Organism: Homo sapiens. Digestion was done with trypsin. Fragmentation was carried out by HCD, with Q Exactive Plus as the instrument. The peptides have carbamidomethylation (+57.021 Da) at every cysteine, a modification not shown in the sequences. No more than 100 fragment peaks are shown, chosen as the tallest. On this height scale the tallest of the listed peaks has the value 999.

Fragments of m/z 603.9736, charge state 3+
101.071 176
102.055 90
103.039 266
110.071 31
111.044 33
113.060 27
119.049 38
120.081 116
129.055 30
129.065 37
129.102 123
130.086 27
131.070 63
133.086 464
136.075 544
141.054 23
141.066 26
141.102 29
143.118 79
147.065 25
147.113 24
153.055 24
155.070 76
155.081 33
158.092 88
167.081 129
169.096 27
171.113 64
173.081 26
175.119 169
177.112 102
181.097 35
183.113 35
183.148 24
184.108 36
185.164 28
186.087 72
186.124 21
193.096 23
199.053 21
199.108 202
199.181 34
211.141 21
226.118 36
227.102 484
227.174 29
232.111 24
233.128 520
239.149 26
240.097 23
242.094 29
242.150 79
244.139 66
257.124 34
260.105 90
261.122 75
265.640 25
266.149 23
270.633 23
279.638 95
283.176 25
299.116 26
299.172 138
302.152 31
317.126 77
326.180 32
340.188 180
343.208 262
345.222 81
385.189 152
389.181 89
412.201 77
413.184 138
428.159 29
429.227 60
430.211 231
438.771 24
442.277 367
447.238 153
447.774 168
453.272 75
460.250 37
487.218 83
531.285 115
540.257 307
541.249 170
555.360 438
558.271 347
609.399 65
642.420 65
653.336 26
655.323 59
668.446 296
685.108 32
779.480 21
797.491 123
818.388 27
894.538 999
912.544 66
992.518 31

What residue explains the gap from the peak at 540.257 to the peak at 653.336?
gap=113.079; residue=leucine or isoleucine (L/I); residue mass=113.084

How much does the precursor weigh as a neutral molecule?
Using (m/z − 1.00728) × 3, the mass is 1808.899 Da.

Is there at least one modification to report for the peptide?
Yes, the following: phosphorylation on S14.

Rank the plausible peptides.
QMGLQPYPEILVVS(ph)R
Assignment confidence: 99%

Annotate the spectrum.
a_1 at 101.071 | imm. E at 102.055 | imm. Y at 136.075 | internal GL-CO at 143.118 | y_1-NH3 at 158.092 | internal GL at 171.113 | y_1 at 175.119 | internal PE-CO at 199.108 | internal IL-CO at 199.181 | internal QP at 226.118 | internal PE at 227.102 | internal IL at 227.174 | a_2 at 232.111 | internal PY-CO at 233.128 | b_2-H2O at 242.094 | internal LQ at 242.150 | y_2-H3PO4 at 244.139 | b_2 at 260.105 | internal PY at 261.122 | y_4^2 at 270.633 | b_3-H2O at 299.116 | internal GLQ at 299.172 | internal MGL at 302.152 | b_3 at 317.126 | internal PEI at 340.188 | y_3-H3PO4 at 343.208 | internal QPY at 389.181 | b_4-H2O at 412.201 | b_4-NH3 at 413.184 | b_4 at 430.211 | y_4-H3PO4 at 442.277 | y_8-H3PO4^2 at 447.774 | internal PEIL at 453.272 | internal PYPE at 487.218 | y_4 at 540.257 | b_5-NH3 at 541.249 | y_5-H3PO4 at 555.360 | b_5 at 558.271 | y_5 at 653.336 | b_6 at 655.323 | y_6-H3PO4 at 668.446 | y_7-H3PO4 at 797.491 | b_7 at 818.388 | y_8-H3PO4 at 894.538 | y_8 at 992.518

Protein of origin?
Receptor-interacting serine/threonine-protein kinase 2 (RIPK2, O43353), residues 514 to 528.

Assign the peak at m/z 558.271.
The ion observed at m/z 558.271 is b_5. It represents the first 5 residues (QMGLQ), charge 1+.

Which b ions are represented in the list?
b2, b3, b4, b5, b6 and b7.

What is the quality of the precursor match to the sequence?
The calculated m/z comes out at 603.9705, for an error of +5.2 ppm.